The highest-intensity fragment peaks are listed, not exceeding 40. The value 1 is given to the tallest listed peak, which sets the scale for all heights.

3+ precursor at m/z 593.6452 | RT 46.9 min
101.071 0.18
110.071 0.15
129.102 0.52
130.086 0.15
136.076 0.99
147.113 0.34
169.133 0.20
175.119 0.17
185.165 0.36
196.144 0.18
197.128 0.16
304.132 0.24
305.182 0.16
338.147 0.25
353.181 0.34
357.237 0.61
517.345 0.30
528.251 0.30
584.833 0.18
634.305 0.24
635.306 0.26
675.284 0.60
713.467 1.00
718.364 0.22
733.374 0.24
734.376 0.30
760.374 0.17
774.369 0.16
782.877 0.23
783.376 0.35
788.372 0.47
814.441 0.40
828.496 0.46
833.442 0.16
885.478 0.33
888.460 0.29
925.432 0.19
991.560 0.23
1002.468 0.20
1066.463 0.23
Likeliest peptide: RAENGM[+15.9949]IYDPVTIKR
Conf.: near certain
Modified residues: oxidation on M6; Molecular formula: C76H127N23O24S; Mass error: -0.4 ppm; Intensity explained: 51%; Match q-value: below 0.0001
Peak annotations:
101.071 0.18 "unknown"
110.071 0.15 "unknown"
129.102 0.52 "unknown"
130.086 0.15 "unknown"
136.076 0.99 "imm. Y"
147.113 0.34 "unknown"
169.133 0.20 "internal PV-CO"
175.119 0.17 "y1"
185.165 0.36 "unknown"
196.144 0.18 "unknown"
197.128 0.16 "internal PV"
304.132 0.24 "unknown"
305.182 0.16 "unknown"
338.147 0.25 "b6^2"
353.181 0.34 "unknown"
357.237 0.61 "y6^2"
517.345 0.30 "y4"
528.251 0.30 "b5"
584.833 0.18 "unknown"
634.305 0.24 "unknown"
635.306 0.26 "unknown"
675.284 0.60 "b6"
713.467 1.00 "y6"
718.364 0.22 "unknown"
733.374 0.24 "unknown"
734.376 0.30 "unknown"
760.374 0.17 "a7"
774.369 0.16 "unknown"
782.877 0.23 "unknown"
783.376 0.35 "unknown"
788.372 0.47 "b7"
814.441 0.40 "unknown"
828.496 0.46 "y7"
833.442 0.16 "unknown"
885.478 0.33 "unknown"
888.460 0.29 "unknown"
925.432 0.19 "unknown"
991.560 0.23 "y8"
1002.468 0.20 "b9-CH4SO"
1066.463 0.23 "b9"

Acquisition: The digesting enzyme was trypsin. Which instrument and fragmentation? Orbitrap Exploris 480 and HCD.